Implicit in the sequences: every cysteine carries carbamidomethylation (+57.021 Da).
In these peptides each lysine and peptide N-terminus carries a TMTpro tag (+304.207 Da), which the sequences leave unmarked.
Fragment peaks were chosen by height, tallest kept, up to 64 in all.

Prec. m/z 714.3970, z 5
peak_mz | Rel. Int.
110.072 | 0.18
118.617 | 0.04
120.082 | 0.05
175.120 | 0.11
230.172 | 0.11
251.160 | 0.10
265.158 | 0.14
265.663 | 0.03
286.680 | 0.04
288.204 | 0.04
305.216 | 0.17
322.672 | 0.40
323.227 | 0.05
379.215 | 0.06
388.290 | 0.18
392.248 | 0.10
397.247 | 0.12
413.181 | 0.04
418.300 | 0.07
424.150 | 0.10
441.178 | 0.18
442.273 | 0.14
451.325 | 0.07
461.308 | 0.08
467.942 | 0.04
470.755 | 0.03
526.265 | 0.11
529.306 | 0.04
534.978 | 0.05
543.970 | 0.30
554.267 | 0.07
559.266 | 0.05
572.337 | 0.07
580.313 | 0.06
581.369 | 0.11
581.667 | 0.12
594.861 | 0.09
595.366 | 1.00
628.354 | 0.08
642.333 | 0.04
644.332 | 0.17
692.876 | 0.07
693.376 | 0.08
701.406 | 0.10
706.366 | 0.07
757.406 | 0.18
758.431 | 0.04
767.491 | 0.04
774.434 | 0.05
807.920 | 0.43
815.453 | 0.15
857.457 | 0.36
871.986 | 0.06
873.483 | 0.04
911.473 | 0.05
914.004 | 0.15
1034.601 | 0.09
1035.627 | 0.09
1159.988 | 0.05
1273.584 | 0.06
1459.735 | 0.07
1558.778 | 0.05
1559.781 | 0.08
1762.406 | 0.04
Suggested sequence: SHDLKPNGGNILVTEENKEEYIR 0.90
Modifications: only the fixed ones
Monoisotopic mass: 3566.9514 Da
Error: -0.8 ppm
Explained intensity: 51%
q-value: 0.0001
Source protein: E3 ubiquitin-protein ligase Itchy (Itch, Q8C863)
Protein positions: 678-700
Protein's organism: Mus musculus
Neutral mass: 3566.949 Da
Stretches of unproven order: P6-I11, T14-E15, N17-E19, E20-Y21
Peaks accounted for: 110.072 -> H immonium, 175.120 -> y1, 265.158 -> b2^2, 288.204 -> y2, 305.216 -> intact tag, 322.672 -> b3^2, 379.215 -> b4^2, 392.248 -> b1, 397.247 -> b5^3, 529.306 -> b2, 580.313 -> y4, 595.366 -> b5^2, 628.354 -> y7^2, 644.332 -> b3, 692.876 -> y8^2, 693.376 -> y8^2 iso1, 807.920 -> y10^2, 857.457 -> y11^2, 914.004 -> y12^2

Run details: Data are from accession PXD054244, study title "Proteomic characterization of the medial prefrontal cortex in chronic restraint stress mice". The sample was sourced from Mus musculus. Conditions of this sample: material: medial prefrontal cortex. The proteins were cleaved with trypsin. The measurements were made on Orbitrap Fusion Lumos.